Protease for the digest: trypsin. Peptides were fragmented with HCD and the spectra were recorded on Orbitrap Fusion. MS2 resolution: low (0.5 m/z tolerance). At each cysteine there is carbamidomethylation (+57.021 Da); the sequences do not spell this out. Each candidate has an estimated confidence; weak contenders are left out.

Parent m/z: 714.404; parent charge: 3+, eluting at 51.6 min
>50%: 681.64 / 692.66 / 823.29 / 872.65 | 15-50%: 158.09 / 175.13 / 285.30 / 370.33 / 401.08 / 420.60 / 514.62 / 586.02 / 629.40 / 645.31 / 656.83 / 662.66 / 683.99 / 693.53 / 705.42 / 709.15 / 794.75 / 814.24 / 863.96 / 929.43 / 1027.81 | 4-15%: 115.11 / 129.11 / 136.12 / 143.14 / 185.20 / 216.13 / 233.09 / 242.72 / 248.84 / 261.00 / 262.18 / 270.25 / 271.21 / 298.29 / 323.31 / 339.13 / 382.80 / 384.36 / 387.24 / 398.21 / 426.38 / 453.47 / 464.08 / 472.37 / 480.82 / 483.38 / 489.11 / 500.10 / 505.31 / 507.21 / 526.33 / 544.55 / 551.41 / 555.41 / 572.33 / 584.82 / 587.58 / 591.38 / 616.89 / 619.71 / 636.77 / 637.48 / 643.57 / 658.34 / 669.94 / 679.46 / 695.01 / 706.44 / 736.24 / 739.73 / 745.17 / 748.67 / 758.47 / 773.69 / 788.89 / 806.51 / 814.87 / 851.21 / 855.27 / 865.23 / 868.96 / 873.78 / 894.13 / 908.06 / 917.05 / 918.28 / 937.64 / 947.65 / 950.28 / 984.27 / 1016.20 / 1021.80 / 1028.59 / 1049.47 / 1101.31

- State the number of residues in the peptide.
  Residues: 19.

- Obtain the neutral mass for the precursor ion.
  It comes to 2140.190 Da, via (m/z − 1.00728) × 3.

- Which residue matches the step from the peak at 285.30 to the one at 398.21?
  Gap of 112.91 observed, consistent with residue mass 113.08 for leucine or isoleucine (L/I).

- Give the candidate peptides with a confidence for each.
  VGQIVGVQANLRYPDSIRR [0.99]

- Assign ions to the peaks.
  175.13 is y1 +R, 645.31 is y10++, 745.17 is y12++ +QA, 794.75 is y13++ +V, 823.29 is y14++ +G, 872.65 is y15++ +V, 929.43 is y16++ +I, 662.66 is y17+++ +Q, 1021.80 is y18++ +G, 285.30 is b3 +VGQ, 398.21 is b4 +I, 748.67 is b14++, 158.09 is y1-NH3, 426.38 is y3-H2O, 629.40 is y5-NH3, 129.11 is a2, 984.27 is b18++ or y17-H2O++, 136.12 is immonium Y

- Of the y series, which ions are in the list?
  y1, y10, y12, y13, y14, y15, y16, y17 and y18.